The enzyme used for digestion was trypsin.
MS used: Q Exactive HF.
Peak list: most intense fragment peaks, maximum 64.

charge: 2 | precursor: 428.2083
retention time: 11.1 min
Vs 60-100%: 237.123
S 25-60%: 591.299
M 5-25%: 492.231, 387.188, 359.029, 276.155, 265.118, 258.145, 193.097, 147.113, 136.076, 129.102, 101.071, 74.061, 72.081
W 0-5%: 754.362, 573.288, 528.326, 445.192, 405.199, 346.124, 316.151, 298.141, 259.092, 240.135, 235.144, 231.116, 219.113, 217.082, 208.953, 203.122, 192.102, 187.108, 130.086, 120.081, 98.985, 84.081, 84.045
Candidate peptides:
1) TYVSEEK (prob. 99%)
Formula: C37H58N8O15; Explained intensity: 85%; Bond coverage: 6 of 6; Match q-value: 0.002; Neutral mass: 854.402 Da; Order not shown by the fragments: none
What each peak is:
72.081: Imm-V
74.061: a_1
84.045: Imm-E-H2O
84.081: Imm-K-NH3
129.102: y_1-H2O
130.086: y_1-NH3
136.076: Imm-Y
147.113: y_1
187.108: internal VS
217.082: internal SE
237.123: a_2
258.145: y_2-H2O
259.092: internal EE
265.118: b_2
276.155: y_2
298.141: internal VSE-H2O
316.151: internal VSE
346.124: internal SEE
387.188: y_3-H2O
405.199: y_3
445.192: internal VSEE
492.231: y_4
573.288: y_5-H2O
591.299: y_5
754.362: y_6